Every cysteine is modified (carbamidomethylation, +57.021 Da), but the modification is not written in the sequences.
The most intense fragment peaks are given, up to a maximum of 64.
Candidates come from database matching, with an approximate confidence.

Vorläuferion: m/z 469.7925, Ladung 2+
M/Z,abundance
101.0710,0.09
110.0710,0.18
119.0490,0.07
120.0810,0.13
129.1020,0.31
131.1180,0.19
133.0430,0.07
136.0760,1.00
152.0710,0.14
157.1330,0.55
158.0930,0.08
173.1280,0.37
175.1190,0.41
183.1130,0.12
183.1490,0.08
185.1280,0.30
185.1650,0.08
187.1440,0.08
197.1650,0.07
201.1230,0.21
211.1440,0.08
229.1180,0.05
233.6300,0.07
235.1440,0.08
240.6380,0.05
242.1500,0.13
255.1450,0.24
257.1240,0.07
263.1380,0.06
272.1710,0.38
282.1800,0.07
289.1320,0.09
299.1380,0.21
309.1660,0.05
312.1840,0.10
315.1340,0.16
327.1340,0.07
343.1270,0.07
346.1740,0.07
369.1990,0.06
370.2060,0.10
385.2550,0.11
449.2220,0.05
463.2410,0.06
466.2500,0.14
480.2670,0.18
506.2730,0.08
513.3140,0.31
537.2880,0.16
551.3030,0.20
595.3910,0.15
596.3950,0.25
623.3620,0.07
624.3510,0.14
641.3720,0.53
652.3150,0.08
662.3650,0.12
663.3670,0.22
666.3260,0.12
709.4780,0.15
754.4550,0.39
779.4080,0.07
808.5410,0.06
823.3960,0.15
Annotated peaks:
175.1190 → y1 +R
272.1710 → y2 +P
385.2550 → y3 +I
513.3140 → y4 +Q
641.3720 → y5 +Q
754.4550 → y6 +I
185.1280 → b2 +AL
158.0930 → y1-NH3
255.1450 → y2-NH3
624.3510 → y5-NH3
157.1330 → a2
370.2060 → internal-IQQ
101.0710 → imm(Q)
Best hit: ALIQQIPR
Assignment confidence: firm
Competing matches: nothing close
Modifications: none; Backbone bonds with an ion: 6 of 7; Species: Neurospora crassa; Neutral mass: 937.570 Da

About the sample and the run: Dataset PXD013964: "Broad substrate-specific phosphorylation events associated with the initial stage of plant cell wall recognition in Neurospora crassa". The analysed material came from Neurospora crassa. Recorded for this sample: strain: FGSC 2489; genotype: wild type; medium: Vogel's salts, pre-grown on 2% sucrose; treatment: glucomannodextrins; dose: 2 mM; time: 2 minute. Cleavage enzyme: trypsin. Acquisition instrument: Q Exactive.